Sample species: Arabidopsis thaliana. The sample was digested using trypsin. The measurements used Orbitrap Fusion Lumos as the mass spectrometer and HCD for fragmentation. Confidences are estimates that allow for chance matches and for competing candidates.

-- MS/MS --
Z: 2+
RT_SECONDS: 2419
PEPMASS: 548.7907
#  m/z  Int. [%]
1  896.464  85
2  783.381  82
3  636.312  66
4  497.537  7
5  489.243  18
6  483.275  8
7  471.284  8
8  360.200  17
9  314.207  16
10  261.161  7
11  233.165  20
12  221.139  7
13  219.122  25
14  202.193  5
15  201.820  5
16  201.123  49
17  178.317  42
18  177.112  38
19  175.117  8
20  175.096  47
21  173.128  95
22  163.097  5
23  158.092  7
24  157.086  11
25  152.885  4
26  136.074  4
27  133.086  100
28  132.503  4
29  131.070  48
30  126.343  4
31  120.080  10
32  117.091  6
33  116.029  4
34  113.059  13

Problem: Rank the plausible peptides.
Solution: SILFFEGQR (confident, 99%)

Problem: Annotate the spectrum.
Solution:
m/z 120.080: Imm-F
m/z 158.092: y1-17
m/z 173.128: a2
m/z 175.117: y1
m/z 201.123: b2
m/z 233.165: internal-LF-28
m/z 261.161: internal-LF
m/z 314.207: b3
m/z 360.200: y3
m/z 489.243: y4
m/z 636.312: y5
m/z 783.381: y6
m/z 896.464: y7

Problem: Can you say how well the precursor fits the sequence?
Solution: The theoretical value, m/z 548.7929, yields a relative error of -4.1 ppm.

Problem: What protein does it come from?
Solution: Endoglucanase 17 (At4g02290, O81416), residues 60 to 68 (other genes whose proteins hold it: 34).

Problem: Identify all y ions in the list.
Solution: y1, y3, y4, y5, y6 and y7.